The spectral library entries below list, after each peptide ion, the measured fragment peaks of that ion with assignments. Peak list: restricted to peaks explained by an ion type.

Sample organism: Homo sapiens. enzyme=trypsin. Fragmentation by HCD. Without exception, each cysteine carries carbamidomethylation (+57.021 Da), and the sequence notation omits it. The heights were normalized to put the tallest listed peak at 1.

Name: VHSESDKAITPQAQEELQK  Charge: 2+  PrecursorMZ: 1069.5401
110.072(0.33) (Imm-H)
129.103(0.24) (y(1)-18)
147.113(0.11) (y(1))
200.104(0.04) (internal-QA)
209.140(0.17) (a(2))
217.082(0.04) (internal-SE)
225.098(0.14) (internal-HS)
226.119(0.24) (internal-PQ)
237.135(1.00) (b(2))
242.151(0.10) (internal-LQ)
244.130(0.03) (internal-DK)
257.161(0.14) (y(2)-18)
258.145(0.20) (y(2)-17)
275.171(0.12) (y(2))
297.156(0.13) (internal-PQA)
306.156(0.08) (b(3)-18)
324.167(0.25) (b(3))
388.256(0.13) (y(3))
425.215(0.11) (a(4))
435.197(0.11) (b(4)-18)
453.207(0.11) (b(4))
517.298(0.13) (y(4))
522.233(0.04) (b(5)-18)
554.254(0.04) (internal-PQAQE)
637.258(0.04) (b(6)-18)
646.339(0.11) (y(5))
655.268(0.17) (b(6))
683.297(0.14) (internal-PQAQEE)
765.345(0.03) (b(7)-18)
774.399(0.04) (y(6))
783.359(0.11) (b(7))
826.404(0.07) (a(8))
836.389(0.31) (b(8)-18)
845.433(0.11) (y(7))
854.398(0.20) (b(8))
939.487(0.03) (a(9))
967.486(0.21) (b(9))
1050.516(0.14) (b(10)-18)
1052.547(0.04) (y(9)-18)
1053.532(0.08) (y(9)-17)
1171.596(0.18) (y(10))
1284.689(0.06) (y(11))
1355.708(0.09) (y(12))
1356.709(0.09) (y(12) isotope)
Confidence in the match: 99%

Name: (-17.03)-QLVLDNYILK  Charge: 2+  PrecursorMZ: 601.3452
101.071(0.05) (Imm-Q)
129.102(0.54) (y(1)-18)
130.086(0.44) (y(1)-17)
136.076(0.63) (Imm-Y)
147.113(0.71) (y(1))
197.129(0.53) (a(2))
225.123(0.21) (b(2))
260.197(0.67) (y(2))
296.196(0.35) (a(3))
324.192(0.36) (b(3))
328.188(0.13) (internal-VLD)
343.161(0.40) (internal-LDN)
391.198(0.26) (internal-NYI)
393.141(1.00) (internal-DNY)
437.276(0.05) (b(4))
506.225(0.75) (internal-LDNY)
536.344(0.13) (y(4))
650.387(0.43) (y(5))
765.416(0.71) (y(6))
829.411(0.15) (b(7))
878.500(0.58) (y(7))
Confidence in the match: 99%

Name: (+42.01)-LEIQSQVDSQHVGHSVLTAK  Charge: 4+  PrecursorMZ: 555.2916
101.070(0.55) (Imm-Q)
102.055(0.11) (Imm-E)
110.071(0.28) (Imm-H)
128.107(1.00) (a(1))
129.102(0.31) (y(1)-18)
147.112(0.31) (y(1))
215.140(0.37) (internal-LT)
216.097(0.26) (internal-QS)
218.150(0.20) (y(2))
242.150(0.25) (internal-IQ)
257.149(0.53) (a(2))
285.145(0.98) (b(2))
319.200(0.24) (y(3))
398.231(0.33) (b(3))
415.262(0.13) (y(4)-17)
526.290(0.22) (b(4))
531.356(0.12) (y(5))
595.314(0.18) (b(5)-18)
632.351(0.27) (y(12)^2+)
689.860(0.78) (y(13)^2+)
739.392(0.57) (y(14)^2+)
794.914(0.17) (y(15)-17^2+)
812.457(0.51) (y(8))
846.931(0.48) (y(16)^2+)
902.469(0.17) (y(17)-17^2+)
911.546(0.31) (y(9))
Confidence in the match: 99%